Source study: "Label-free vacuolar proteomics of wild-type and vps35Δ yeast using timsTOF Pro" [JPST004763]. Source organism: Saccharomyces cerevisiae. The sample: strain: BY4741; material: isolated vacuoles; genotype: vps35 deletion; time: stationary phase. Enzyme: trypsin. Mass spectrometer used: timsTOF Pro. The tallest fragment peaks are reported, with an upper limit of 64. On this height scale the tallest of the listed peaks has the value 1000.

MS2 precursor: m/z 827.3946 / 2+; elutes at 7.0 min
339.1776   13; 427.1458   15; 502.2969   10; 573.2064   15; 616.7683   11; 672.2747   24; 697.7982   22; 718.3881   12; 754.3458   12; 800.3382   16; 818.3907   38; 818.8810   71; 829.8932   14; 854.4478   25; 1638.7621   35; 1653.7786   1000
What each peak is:
427.1458,b4-H2O+
502.2969,y4+
573.2064,b5+
672.2747,b6+
697.7982,b12++
754.3458,b13++
800.3382,b7+
818.3907,parent-H2O++
818.8810,parent-NH3++
854.4478,y7+
1653.7786,parent+
Suggested sequence: EGEEQVQHSQNQLK
Confidence in the match: probable, 90%
Close rivals: none found
Modifications: none; Share of listed intensity explained: 94%; Cleavages seen: 6 of 13; Protein: Uncharacterized protein YML020W (YML020W, Q03722); Taxon: Saccharomyces cerevisiae; Measured neutral mass: 1652.775 Da